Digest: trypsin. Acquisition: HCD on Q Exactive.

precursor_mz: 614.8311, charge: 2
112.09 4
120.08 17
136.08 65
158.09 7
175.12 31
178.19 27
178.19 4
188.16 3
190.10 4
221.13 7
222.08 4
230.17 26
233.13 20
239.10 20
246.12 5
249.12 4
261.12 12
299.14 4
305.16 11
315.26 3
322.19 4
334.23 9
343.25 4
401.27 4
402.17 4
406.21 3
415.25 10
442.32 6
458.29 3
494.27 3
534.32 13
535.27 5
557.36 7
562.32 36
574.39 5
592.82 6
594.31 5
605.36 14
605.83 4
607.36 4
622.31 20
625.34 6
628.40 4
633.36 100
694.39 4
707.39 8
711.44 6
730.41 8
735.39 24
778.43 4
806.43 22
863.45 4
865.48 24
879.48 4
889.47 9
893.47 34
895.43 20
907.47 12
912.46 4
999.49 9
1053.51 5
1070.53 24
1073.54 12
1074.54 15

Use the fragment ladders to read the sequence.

Precursor m/z 614.8311, charge 2+, neutral mass 1227.648 Da.

With water plus a proton (19.018) as the starting point, the y ladder from the C-terminus reads:
y1 175.12: +156.10 = R
y2 322.19: +147.07 = F
y4 494.27: +172.08 = possibly A + T
y5 607.36: +113.09 = L/I
y6 694.39: +87.03 = S
y(n) 912.46: +218.07 = possibly A + M(+15.99), or M + S
Delta (MH+ - last y): 316.19 = S with the terminal +229.16

Take a proton (1.007) as the start and read the b series from the N-terminus:
b(n) 535.27: +534.26 = a gap that this step does not resolve
b(n) 622.31: +87.04 = S
b(n) 735.39: +113.08 = L/I
b(n) 806.43: +71.04 = A
b(n) 907.47: +101.04 = T
Last b ion to MH+ minus water: 303.17 = possibly F + R

Together the steps give (tmt)-S(218.07 Da)SLATFR, with each open stretch written as its mass. I and L are not distinguished.

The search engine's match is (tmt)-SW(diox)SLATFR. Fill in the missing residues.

Gap 218.07 -> W(diox) (218.069)
Whole peptide: calculated 1227.645 Da, measured 1227.648.

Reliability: good
Fragment annotation: immonium R-NH3 112.09, immonium F 120.08, y1-NH3 158.09, y1 175.12, tag ion 230.17, y2-NH3 305.16, y2 322.19, y3-NH3 406.21, y4 494.27, b2 535.27, a3 594.31, precursor-H2O^2 605.83, y5 607.36, b3 622.31, y6 694.39, a4 707.39, b4 735.39, a5 778.43, b5 806.43, a6 879.48, b6-H2O 889.47, y7-NH3 895.43, b6 907.47, y7 912.46